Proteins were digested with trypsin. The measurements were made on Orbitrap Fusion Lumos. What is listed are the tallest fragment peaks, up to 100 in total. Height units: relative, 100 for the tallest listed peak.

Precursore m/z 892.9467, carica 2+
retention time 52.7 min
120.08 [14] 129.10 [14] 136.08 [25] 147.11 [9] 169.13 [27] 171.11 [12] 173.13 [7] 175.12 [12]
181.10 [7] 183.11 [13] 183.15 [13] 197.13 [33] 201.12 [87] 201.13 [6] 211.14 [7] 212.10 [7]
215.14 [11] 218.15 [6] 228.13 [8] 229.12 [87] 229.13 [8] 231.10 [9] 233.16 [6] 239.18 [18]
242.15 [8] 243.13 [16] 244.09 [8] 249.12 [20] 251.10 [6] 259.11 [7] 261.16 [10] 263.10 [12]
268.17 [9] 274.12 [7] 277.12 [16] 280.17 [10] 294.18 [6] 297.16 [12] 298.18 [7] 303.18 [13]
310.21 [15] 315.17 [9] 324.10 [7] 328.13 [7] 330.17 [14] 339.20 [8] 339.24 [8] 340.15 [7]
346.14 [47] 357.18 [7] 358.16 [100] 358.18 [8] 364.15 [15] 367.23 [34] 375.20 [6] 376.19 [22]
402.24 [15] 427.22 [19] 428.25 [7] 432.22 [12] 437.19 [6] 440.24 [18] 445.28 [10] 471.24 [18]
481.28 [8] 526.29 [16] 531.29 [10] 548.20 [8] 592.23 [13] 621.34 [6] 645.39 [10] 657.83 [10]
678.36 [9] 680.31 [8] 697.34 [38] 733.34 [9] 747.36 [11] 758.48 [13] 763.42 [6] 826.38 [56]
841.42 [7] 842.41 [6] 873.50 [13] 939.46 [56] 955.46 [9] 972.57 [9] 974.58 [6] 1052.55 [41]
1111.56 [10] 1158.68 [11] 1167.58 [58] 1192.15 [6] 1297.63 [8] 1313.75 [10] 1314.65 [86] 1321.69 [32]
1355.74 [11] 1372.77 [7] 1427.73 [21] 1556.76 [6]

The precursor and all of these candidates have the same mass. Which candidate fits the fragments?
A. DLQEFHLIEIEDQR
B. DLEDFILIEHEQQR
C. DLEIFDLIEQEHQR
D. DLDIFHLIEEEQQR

C
How many b and y ions does each candidate match? 5 for A, 11 for B, 15 for C and 4 for D.

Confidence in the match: high
Assigned peaks: 175.12 y1 +R, 303.18 y2 +Q, 440.24 y3 +H, 697.34 y5 +QE, 826.38 y6 +E, 939.46 y7 +I, 1052.55 y8 +L, 1167.58 y9 +D, 1314.65 y10 +F, 657.83 y10^2, 1427.73 y11 +I, 229.12 b2 +DL, 358.16 b3 +E, 471.24 b4 +I, 733.34 b6 +FD, 680.31 y5-NH3, 340.15 b3-H2O, 201.12 a2, 330.17 a3, 215.14 LE-CO internal, 233.16 IF-CO internal, 243.13 LE internal, 261.16 IF internal, 263.10 FD internal, 376.19 IFD internal, 120.08 imm F